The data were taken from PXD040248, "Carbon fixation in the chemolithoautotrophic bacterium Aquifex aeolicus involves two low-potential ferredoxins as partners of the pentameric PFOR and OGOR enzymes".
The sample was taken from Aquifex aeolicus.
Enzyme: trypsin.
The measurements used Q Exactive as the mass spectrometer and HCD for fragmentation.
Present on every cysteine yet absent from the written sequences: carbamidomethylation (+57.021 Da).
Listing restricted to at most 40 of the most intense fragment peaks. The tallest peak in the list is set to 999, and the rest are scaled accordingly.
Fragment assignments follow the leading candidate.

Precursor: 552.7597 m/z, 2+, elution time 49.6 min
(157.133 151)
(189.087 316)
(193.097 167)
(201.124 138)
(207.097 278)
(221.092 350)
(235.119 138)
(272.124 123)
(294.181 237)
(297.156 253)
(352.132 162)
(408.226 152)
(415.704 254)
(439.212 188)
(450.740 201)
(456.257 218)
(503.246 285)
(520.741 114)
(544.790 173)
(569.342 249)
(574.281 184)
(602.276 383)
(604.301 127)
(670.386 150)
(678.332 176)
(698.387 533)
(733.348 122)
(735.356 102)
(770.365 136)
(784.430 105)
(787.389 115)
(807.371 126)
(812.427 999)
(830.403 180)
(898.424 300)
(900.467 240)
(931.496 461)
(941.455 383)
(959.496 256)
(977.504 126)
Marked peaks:
- y2, 207.097
- y5, 503.246
- y9, 941.455
- b2, 221.092
- b3, 352.132
- b5, 602.276
- b7, 770.365
- b8, 898.424
- y2-H2O, 189.087
- a2, 193.097
- a5, 574.281
- internal PAQ, 297.156
- internal GMIH, 439.212
Putative IDs:
#1 YGMIHPAQST	firm, 99%
Mods: none; Elemental formula: C48H73N13O15S; Error: -1.9 ppm; Matched intensity: 36%; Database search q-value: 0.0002; From protein: Peroxiredoxin (aq_858, O67024); Location: 112-121; Organism: Aquifex aeolicus; Termini: one end was not made by the enzyme